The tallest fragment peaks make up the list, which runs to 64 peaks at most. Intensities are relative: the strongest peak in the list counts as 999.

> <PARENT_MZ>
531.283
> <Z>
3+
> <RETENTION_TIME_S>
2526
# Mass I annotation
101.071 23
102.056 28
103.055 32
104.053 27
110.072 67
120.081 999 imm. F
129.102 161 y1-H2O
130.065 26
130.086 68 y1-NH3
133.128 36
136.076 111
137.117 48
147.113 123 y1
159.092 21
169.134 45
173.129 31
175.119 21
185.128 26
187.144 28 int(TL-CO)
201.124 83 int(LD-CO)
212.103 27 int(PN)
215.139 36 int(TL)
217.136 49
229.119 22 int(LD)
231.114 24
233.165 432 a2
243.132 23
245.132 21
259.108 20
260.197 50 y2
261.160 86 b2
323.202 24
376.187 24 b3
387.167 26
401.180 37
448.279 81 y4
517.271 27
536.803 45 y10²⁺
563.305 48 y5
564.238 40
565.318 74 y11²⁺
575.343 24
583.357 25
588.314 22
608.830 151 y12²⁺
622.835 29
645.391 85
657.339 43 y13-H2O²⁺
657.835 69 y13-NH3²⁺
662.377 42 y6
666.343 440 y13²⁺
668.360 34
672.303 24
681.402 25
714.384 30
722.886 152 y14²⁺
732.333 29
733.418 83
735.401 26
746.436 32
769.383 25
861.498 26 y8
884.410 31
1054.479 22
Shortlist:
1) FLDSGPNKAVDSTLK (99%)
Calculated mass: 1590.8253 Da
Intensity explained: 71%
Bonds covered: 11 of 14
Source protein: Dual E2 ubiquitin-conjugating enzyme/E3 ubiquitin-protein ligase BIRC6 (BIRC6, Q9NR09)
Precursor neutral mass: 1590.827 Da

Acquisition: Taxon: Homo sapiens. Sample conditions: extract: whole proteome; method: triplex SILAC (light/medium/heavy), basic reversed-phase fractionation, Q Exactive; silac mix: light DMSO, medium lenalidomide 1 uM, heavy lenalidomide 10 uM; fraction: 05. Digestion was done with trypsin. MS2 fragmentation method: HCD.